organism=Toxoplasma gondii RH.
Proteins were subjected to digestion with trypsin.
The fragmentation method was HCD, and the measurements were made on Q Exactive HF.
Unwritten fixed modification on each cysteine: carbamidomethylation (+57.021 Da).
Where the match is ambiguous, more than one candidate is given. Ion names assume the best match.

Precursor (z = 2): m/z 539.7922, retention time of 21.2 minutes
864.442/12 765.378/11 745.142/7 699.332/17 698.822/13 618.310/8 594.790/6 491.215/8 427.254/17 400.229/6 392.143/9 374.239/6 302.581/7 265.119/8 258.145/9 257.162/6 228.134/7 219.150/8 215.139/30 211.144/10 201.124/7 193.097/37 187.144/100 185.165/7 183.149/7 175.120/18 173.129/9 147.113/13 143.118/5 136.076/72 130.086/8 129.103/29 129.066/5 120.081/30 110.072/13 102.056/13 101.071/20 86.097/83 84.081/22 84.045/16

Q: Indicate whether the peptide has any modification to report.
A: No, nothing to report.

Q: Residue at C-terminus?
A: K (lysine).

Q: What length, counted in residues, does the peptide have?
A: 9 residues.

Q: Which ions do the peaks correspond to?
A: 84.045 immonium E-H2O; 84.081 immonium K-NH3; 86.097 immonium L/I; 101.071 immonium Q; 102.056 immonium E; 120.081 immonium F; 129.103 y1-H2O; 130.086 y1-NH3; 147.113 y1; 187.144 a2; 215.139 b2; 228.134 VQ internal; 257.162 y2-H2O; 258.145 y2-NH3; 374.239 y3; 392.143 FED internal; 491.215 VFED internal; 618.310 y5; 765.378 y6; 864.442 y7

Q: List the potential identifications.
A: TIVFEDVQK
Match confidence: almost certain, 99%
Next best: none

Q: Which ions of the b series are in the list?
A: b2.

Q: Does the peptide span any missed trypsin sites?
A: No, none.

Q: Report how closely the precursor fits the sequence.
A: Error -0.7 ppm vs. calculated m/z 539.7926.

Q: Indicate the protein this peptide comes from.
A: Uncharacterized protein (BN1205_099230, B6K994), residues 127 to 135.